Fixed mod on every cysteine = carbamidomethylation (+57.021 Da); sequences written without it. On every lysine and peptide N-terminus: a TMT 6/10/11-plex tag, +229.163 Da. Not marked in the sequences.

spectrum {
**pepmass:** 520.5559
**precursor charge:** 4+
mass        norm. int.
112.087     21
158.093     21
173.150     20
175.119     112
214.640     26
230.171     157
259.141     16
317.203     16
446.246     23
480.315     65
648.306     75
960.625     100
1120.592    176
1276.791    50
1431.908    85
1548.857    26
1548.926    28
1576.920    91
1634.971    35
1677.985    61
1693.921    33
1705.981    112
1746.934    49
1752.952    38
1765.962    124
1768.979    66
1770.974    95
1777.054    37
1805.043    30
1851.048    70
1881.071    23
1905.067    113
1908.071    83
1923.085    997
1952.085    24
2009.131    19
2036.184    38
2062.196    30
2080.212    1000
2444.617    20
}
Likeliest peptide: SESDKDVKQVTR
Match probability: 99%
Calculated monoisotopic mass: 2078.1940 Da | Error: +0.2 ppm | Intensity explained: 21% | Protein: Serine/arginine-rich splicing factor 11 (SRSF11, Q05519) | Observed mass: 2078.194 Da | Order not shown by the fragments: S3-D4, K5-D6, V7-K8, Q9-T11
Annotated peaks: 112.087 is imm. R-NH3, 158.093 is y1-NH3, 175.119 is y1, 230.171 is tag ion, 259.141 is y2-NH3, 317.203 is b1, 446.246 is b2, 480.315 is y6^2, 648.306 is b4, 1120.592 is b6, 1431.908 is y8, 1548.926 is a8, 1576.920 is b8

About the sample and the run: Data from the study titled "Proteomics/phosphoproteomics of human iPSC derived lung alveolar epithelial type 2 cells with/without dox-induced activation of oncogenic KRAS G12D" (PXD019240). Sample from Homo sapiens. Conditions of this sample: strain: iPSC line with NKX2-1 GFP and SFTPC tdTomato reporters; material: iPSC-derived alveolar epithelial type 2 cells; genotype: doxycycline-inducible KRAS G12D in AAVS1; extract: whole proteome; tmt mix: doxycycline vs vehicle. The peptides come from proteins digested with trypsin. Spectrometer: Q Exactive HF-X. Fragment peaks have been charge-reduced to 1+ wherever their charge could be determined.